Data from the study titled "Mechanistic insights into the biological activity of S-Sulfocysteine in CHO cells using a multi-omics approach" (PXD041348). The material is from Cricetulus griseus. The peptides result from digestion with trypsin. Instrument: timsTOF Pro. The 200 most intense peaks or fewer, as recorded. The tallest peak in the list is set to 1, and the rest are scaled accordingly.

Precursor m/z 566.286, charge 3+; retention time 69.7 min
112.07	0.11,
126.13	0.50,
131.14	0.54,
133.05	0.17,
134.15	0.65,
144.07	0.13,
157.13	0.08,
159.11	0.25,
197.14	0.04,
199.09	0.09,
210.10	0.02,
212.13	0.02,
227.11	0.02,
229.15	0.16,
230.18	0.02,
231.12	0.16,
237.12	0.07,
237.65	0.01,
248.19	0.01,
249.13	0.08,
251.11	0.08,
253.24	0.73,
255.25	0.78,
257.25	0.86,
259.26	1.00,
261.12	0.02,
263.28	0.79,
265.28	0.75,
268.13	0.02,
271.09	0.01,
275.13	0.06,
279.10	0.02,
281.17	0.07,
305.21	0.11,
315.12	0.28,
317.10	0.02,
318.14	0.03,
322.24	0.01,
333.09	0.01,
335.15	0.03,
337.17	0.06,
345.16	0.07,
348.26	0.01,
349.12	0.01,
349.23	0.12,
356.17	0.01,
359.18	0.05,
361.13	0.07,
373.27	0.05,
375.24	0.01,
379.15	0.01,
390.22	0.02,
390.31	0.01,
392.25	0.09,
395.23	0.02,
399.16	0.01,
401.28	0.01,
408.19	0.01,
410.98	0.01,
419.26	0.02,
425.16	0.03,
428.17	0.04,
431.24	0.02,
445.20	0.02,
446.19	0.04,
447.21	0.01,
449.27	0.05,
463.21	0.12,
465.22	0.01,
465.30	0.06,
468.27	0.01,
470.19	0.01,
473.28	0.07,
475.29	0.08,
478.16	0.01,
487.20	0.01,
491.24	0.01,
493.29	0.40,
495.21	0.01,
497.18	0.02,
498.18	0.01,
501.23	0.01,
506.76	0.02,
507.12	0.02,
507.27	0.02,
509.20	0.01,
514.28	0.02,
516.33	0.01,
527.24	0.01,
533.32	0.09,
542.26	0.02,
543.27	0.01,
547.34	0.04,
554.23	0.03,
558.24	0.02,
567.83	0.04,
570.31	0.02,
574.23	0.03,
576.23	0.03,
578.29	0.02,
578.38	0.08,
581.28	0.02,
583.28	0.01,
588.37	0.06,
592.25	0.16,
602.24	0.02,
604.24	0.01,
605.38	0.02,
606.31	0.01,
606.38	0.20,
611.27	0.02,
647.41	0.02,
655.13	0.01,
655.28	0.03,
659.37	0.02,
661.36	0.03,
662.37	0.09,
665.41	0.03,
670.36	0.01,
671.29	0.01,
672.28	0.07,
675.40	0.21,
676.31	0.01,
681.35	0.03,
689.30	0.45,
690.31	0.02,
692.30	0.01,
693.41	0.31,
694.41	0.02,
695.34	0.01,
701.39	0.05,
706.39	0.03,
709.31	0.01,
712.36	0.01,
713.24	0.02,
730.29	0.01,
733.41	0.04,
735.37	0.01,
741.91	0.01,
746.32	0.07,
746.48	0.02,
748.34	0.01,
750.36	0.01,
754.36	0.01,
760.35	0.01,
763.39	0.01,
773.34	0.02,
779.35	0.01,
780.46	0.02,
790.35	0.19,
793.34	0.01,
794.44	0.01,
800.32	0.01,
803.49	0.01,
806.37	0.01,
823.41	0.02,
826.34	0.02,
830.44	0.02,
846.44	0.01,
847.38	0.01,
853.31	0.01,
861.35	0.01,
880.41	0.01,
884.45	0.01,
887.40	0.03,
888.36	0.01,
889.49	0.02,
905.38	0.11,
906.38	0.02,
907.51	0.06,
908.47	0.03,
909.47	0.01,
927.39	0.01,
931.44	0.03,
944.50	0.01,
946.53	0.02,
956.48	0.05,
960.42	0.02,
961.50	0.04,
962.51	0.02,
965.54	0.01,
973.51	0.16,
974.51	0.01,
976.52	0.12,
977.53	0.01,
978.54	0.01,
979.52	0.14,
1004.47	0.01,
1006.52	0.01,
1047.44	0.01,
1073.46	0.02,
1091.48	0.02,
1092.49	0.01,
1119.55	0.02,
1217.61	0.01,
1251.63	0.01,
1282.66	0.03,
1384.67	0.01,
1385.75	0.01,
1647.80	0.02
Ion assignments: y2 (335.15), y3 (463.21), y4 (592.25), y5 (689.30), y5++ (345.16), y6 (790.35), y7 (905.38), y9 (1091.48), b1 (392.25), b2 (493.29), b3 (606.38), b4 (693.41), b6 (907.51), y3-H2O (445.20), y3-NH3 (446.19), y4-H2O (574.23), y5-H2O (671.29), y5-NH3 (672.28), y7-NH3 (888.36), y9-H2O (1073.46), b2-H2O (475.29), b3-H2O (588.37), b4-H2O (675.40), b6-H2O (889.49), a2 (465.30), a3 (578.38), a4 (665.41), whole tag (305.21), reporter (126.13), reporter (131.14), reporter (134.15), y5 isotope (690.31), b4 isotope (694.41), y7 isotope (906.38), y9 isotope (1092.49)
Candidate peptides: {"[TMTpro]-STLSVDTPEQC[Carbamidomethyl]R": "very strong"}
Formula: C63[13C]7H118N18[15N]2O26S
Calculated monoisotopic mass: 1695.8422 Da
Backbone bonds with an ion: 10 of 11
Observed mass: 1695.836 Da